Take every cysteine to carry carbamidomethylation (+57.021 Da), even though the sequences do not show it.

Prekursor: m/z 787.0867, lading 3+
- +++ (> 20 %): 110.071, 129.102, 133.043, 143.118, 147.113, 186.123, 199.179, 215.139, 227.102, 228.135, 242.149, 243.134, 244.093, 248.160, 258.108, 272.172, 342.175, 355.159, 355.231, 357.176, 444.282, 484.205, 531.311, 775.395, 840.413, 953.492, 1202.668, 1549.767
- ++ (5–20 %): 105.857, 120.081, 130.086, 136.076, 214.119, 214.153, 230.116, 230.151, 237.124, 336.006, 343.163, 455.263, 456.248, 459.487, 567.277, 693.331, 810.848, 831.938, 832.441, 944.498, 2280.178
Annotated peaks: 147.11: y1 | 248.16: y2 | 444.28: y4 | 531.31: y5 | 840.41: y8 | 953.49: y9 | 1549.77: y14 | 775.40: y14^2 | 831.94: y15^2 | 243.13: b2 | 357.18: b3 | 456.25: b4 | 129.10: y1-18 | 130.09: y1-17 | 230.15: y2-18 | 567.28: b5-17 | 215.14: a2 | 186.12: NV-28 internal | 214.12: NV internal | 214.15: QL-28 internal | 227.10: PE internal | 228.14: VQ internal | 242.15: QL internal | 244.09: EN internal | 258.11: EQ internal | 342.18: NVQ internal | 343.16: ENV internal | 355.16: PEQ internal | 355.23: QLI internal | 455.26: NVQL internal | 484.21: PEQE internal | 110.07: imm(H) | 832.44: y15^2 isotope
What it could be: {"IENVQLIPEQELLGHDSPVTK": "99%"}
Error: -2.0 ppm
Bond coverage: 11 of 20
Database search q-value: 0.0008
Measured neutral mass: 2358.238 Da
Order taken from the database: I1-E2, Q5-L6, P8-L12, G14-D16, P18-V19

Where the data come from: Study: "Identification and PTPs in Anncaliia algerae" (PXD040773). The origin of the sample is Anncaliia algerae. The protease used was trypsin. MS2 spectra: HCD, acquired on Q Exactive HF.